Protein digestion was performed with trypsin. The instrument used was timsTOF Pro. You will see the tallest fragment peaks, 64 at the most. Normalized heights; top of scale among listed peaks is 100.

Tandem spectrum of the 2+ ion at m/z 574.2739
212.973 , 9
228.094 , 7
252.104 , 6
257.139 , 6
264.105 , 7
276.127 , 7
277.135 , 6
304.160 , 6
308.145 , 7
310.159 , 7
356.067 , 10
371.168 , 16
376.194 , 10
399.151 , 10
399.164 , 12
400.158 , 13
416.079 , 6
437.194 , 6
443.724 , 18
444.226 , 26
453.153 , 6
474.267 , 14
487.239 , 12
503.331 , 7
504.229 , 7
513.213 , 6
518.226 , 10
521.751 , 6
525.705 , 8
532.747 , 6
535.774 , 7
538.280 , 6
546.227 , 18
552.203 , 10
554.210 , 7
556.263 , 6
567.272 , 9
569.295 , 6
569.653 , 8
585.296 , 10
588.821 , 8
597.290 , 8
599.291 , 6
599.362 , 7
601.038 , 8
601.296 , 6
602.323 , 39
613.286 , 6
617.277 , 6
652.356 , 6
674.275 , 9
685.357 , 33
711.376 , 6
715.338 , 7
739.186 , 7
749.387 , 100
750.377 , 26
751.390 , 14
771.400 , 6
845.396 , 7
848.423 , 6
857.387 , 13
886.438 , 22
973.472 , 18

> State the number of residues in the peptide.
The peptide is 10 residues long.

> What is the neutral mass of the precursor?
Mass (neutral) 1146.533 Da, computed as (m/z − 1.00728) × 2.

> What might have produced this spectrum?
SSSHFQVAER
Estimated confidence: almost certain
Next best: none close

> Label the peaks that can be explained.
y6	749.387
y5	602.323
y7	886.438
b5	546.227
y7²⁺	443.724
y8	973.472
y4	474.267
b4	399.164
y8²⁺	487.239
y5-NH3	585.296
b6	674.275
y9-H2O²⁺	521.751
y2	304.160

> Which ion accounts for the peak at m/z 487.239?
The signal at m/z 487.239 is annotated y8²⁺: the last 8 residues (SHFQVAER), charge 2+.

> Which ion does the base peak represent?
Assignment for m/z 749.387: y6, i.e. the last 6 residues (FQVAER), charge 1+.

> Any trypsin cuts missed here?
No missed cleavages.